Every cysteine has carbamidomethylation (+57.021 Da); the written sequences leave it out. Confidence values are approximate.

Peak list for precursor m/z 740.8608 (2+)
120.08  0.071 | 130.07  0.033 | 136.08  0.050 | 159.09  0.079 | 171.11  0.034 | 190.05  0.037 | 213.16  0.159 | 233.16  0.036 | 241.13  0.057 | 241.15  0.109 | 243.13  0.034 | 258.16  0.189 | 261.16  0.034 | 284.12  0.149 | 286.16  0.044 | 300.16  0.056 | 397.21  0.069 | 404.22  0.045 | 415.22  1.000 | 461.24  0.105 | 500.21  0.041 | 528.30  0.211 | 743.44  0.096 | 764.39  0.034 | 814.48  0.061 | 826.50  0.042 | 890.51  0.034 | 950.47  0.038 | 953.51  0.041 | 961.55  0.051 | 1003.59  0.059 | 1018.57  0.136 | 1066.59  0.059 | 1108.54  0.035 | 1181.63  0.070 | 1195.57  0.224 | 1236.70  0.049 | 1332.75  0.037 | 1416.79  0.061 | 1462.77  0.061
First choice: WVSGTWDLNQFK
Assignment confidence: 90%
Also possible: n/a
Modified residues: none | Elemental formula: C70H97N17O19 | Precursor mass error: -5.1 ppm | Intensity explained: 19% | Precursor neutral mass: 1479.707 Da
Assigned peaks:
y6	764.39
y7	950.47
y9	1108.54
y10	1195.57
b2	286.16
a2	258.16
imm F	120.08
imm W	159.09

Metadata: The biological source of the sample is Nicotiana benthamiana. Sample conditions: material: leaf nuclear fractions and isolated Cajal bodies; extract: fluorescence-activated sorted nuclei and particles, crosslink reversed; method: label-free, Orbitrap Exploris 480, top20 HCD; pooled peak list. Protease: trypsin. The peak lists were processed by MaxQuant, which moves fragments of known charge to their 1+ m/z.